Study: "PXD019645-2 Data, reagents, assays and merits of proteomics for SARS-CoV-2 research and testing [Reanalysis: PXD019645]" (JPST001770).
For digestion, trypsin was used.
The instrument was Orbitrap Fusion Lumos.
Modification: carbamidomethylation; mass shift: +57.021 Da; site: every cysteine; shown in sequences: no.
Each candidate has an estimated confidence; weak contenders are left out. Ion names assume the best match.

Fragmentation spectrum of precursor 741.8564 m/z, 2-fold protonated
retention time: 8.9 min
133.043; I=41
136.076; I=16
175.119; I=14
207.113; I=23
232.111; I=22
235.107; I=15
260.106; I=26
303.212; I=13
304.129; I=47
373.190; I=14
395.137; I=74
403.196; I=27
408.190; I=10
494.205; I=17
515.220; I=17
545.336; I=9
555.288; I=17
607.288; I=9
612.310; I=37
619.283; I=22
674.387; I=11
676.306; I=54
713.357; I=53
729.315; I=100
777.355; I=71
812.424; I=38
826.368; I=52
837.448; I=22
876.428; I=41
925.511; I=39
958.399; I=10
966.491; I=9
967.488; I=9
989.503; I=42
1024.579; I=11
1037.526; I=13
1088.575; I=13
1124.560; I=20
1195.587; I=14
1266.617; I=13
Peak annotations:
y4	408.19
y6 +PN	619.28
y7 +G	676.31
y8 +T	777.36
y9 +V	876.43
y10 +L	989.50
y11 +V	1088.58
b2 +AY	235.11
b3 +C	395.14
b4 +V	494.21
b5 +L	607.29
y6-CH4SO	555.29
y7-CH4SO	612.31
y8-CH4SO	713.36
y9-CH4SO	812.42
y10-CH4SO	925.51
y11-CH4SO	1024.58
a2	207.11
internal CVL	373.19
C(cam) immonium	133.04
Y immonium	136.08
Best candidate: AYCVLVTGPNM[+15.9949]GGK (confidence 99%)
Molecular formula: C63H103N17O20S2; Monoisotopic mass: 1481.7007 Da; Precursor mass error: -1.6 ppm; Share of listed intensity explained: 59%; Bonds covered: 8 of 13; Neutral mass: 1481.698 Da